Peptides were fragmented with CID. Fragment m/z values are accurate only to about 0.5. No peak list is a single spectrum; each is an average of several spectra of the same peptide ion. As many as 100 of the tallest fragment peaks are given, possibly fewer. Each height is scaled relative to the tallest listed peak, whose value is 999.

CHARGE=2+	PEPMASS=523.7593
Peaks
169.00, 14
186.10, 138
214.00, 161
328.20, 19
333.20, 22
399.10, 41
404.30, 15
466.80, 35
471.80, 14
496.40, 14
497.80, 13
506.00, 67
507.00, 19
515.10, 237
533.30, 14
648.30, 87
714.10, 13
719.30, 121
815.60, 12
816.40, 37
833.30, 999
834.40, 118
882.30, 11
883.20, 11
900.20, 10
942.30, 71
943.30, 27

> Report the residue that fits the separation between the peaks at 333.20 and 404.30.
Gap of 71.10 observed, consistent with residue mass 71.04 for alanine (A).

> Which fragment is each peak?
y_3 (333.20) | y_4 (404.30) | y_6 (648.30) | y_7 (719.30) | y_8 (833.30) | y_9²⁺ (466.80) | b_2 (214.00) | b_4 (399.10) | y_8-NH3 (816.40) | a_2 (186.10) | y_8+i (834.40)

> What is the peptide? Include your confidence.
NVNADEASVK, probability 0.99

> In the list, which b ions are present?
b2 and b4.

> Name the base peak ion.
That's y_8 at m/z 833.30, in other words the last 8 residues (NADEASVK), charge 1+.